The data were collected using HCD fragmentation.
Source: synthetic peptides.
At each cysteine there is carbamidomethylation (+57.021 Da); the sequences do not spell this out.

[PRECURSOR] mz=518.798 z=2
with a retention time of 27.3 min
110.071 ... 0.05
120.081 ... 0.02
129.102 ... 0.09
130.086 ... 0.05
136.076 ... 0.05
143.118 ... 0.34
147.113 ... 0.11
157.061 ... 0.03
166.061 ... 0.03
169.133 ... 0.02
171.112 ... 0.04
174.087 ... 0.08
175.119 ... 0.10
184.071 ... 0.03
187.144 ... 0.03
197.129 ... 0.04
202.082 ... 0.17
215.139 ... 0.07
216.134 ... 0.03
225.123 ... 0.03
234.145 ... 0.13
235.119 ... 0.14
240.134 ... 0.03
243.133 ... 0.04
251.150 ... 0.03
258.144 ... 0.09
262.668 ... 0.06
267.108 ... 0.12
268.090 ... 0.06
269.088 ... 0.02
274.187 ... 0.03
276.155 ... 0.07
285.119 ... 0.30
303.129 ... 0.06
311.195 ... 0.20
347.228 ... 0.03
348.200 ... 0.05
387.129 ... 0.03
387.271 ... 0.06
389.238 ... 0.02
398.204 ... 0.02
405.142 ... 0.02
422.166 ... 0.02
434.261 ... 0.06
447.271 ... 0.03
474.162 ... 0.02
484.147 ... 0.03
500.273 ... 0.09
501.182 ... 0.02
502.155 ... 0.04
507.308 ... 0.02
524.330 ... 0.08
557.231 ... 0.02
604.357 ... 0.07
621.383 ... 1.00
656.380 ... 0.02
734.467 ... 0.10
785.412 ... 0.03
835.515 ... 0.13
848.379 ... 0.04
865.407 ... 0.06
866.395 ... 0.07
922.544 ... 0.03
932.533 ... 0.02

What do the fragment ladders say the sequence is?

The precursor at m/z 518.798 with charge 2+ has a neutral mass of 1035.581 Da.

From a start of water plus a proton (19.018), the y ions read from the C-terminal end:
y1 175.119: +156.101 = R
y2 274.187: +99.068 = V
y3 387.271: +113.084 = L/I
y4 524.330: +137.059 = H
y5 621.383: +97.053 = P
y6 734.467: +113.084 = L/I
y7 835.515: +101.048 = T
y8 922.544: +87.029 = S
MH+ minus the last y ion: 114.04 = N

The b-ion series, read from the N-terminus, with a start of 1.007 (one proton):
b2 202.082: +201.075 = a gap consistent with N + S
b3 303.129: +101.047 = T

The sequence assigned to this spectrum is NSTIPHLVR, and its computed mass is 1035.583 Da. Note that the steps do not separate L from I.

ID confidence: secure, 99%
Labelled peaks: imm(H) 110.071; a2 174.087; y1 175.119; b2-H2O 184.071; internal TI-CO 187.144; internal TI-H2O 197.129; b2 202.082; internal TI 215.139; internal PH 235.119; internal HL 251.150; y4(2+) 262.668; y2 274.187; b3-H2O 285.119; b3 303.129; y5(2+) 311.195; internal IPH 348.200; y3 387.271; b4-H2O 398.204; internal PHLV 447.271; y4-NH3 507.308; y4 524.330; y5-NH3 604.357; y5 621.383; y6 734.467; y7 835.515; y8 922.544